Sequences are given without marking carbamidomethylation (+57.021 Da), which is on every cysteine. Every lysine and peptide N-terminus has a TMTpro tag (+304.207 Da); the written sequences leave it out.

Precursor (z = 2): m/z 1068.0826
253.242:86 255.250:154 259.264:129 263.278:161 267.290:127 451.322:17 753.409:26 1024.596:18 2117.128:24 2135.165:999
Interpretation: AETFPFNPFDLTK
Conf.: strong
Runners-up: nothing close
Molecular formula: C89[13C]14H153N17[15N]4O27 | Calculated monoisotopic mass: 2134.1596 Da | Precursor error: -4.2 ppm | Bond coverage: 3 of 12 | Species: Cricetulus griseus | Neutral mass: 2134.151 Da | Cleavage: one end was not made by the enzyme | Residues the ladder does not order: A1-F4, P5-N7, P8-T12
Annotated peaks: 2135.165 precursor, 753.409 b4, 1024.596 y6, 451.322 y1

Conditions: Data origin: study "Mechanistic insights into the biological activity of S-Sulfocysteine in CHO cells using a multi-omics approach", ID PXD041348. The sample was prepared from Cricetulus griseus. Recorded for this sample: run type: fraction series; strain: CHO-K1 GS; material: cells; extract: tryptic peptides, high pH reversed-phase fraction; fraction: fraction 4. Protease for the digest: trypsin. For these measurements the instrument was timsTOF Pro.